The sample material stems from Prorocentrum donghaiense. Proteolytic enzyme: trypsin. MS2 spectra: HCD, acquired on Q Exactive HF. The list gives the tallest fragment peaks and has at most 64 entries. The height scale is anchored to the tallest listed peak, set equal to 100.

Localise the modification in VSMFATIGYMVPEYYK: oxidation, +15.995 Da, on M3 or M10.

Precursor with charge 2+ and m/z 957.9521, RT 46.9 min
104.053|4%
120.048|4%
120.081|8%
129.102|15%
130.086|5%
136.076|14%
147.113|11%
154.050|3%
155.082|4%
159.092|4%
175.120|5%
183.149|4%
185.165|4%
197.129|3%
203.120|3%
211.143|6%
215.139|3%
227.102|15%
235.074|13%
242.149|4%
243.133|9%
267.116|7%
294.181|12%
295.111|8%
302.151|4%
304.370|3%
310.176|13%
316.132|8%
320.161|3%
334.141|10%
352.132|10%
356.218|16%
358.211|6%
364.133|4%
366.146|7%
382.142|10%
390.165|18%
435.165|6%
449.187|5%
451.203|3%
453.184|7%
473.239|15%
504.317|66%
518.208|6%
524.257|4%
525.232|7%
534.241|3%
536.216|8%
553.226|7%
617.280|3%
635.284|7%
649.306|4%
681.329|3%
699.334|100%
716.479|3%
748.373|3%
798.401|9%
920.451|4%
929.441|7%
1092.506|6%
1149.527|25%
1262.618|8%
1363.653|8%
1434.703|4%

b3 at 334.141, y9 at 1149.527 and y10 at 1262.618 can be explained by M3 but not by M10. M3 is the modified position, so the peptide reads VSM[+15.9949]FATIGYMVPEYYK.

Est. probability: 0.99
Fragment matches: imm(M) (104.053); imm(F) (120.081); y1-18 (129.102); y1-17 (130.086); imm(Y) (136.076); y1 (147.113); internal VP (197.129); internal TI (215.139); internal PE (227.102); internal SM[+15.9949] (235.074); internal M[+15.9949]F-28 (267.116); internal M[+15.9949]F (295.111); internal FAT-18 (302.151); y2 (310.176); b3-18 (316.132); internal FAT (320.161); b3 (334.141); internal GYM (352.132); internal SM[+15.9949]F-18 (364.133); internal M[+15.9949]FA (366.146); internal SM[+15.9949]F (382.142); internal PEY (390.165); internal GYMV (451.203); y3 (473.239); b5-18 (534.241); internal PEYY (553.226); b6-18 (635.284); y5-18 (681.329); y5 (699.334); b7-18 (748.373); y6 (798.401); y7 (929.441); y8 (1092.506); y9 (1149.527); y10 (1262.618); y11 (1363.653); y12 (1434.703)